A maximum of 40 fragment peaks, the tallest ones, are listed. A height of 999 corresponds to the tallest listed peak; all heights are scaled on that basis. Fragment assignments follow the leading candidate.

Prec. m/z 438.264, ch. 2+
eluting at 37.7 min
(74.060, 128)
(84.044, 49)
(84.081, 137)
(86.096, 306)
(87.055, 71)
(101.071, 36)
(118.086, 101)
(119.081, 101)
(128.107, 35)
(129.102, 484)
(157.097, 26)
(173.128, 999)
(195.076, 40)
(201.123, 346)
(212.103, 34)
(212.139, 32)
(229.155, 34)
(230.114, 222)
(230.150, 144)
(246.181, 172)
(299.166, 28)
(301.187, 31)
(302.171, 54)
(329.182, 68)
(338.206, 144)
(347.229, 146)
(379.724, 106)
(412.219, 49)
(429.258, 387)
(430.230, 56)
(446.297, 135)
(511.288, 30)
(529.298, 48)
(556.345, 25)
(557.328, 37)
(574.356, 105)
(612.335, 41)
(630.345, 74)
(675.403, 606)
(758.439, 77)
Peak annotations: 118.086 y1; 246.181 y2; 347.229 y3; 446.297 y4; 574.356 y5; 675.403 y6; 338.206 y6^2; 201.123 b2; 302.171 b3; 430.230 b4; 529.298 b5; 630.345 b6; 758.439 b7; 379.724 b7^2; 229.155 y2-NH3; 556.345 y5-H2O; 557.328 y5-NH3; 412.219 b4-H2O; 511.288 b5-H2O; 612.335 b6-H2O; 173.128 a2; 429.258 parent-H2O^2; 212.103 int(TQ-H2O); 212.139 int(TK-H2O); 230.114 int(TQ); 230.150 int(TK); 329.182 int(TQV); 74.060 T immonium; 84.044 Q-NH3 immonium; 84.081 K-NH3 immonium; 86.096 L/I immonium; 101.071 Q immonium
Match: SLTQVTKV, near certain
Calculated mass: 874.5124 Da | Intensity explained: 86% | Bonds covered: 6 of 7 | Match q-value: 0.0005

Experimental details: This sample is of Homo sapiens origin. No enzymatic digestion preceded the measurement of these peptides. These are HCD spectra acquired on Orbitrap Fusion.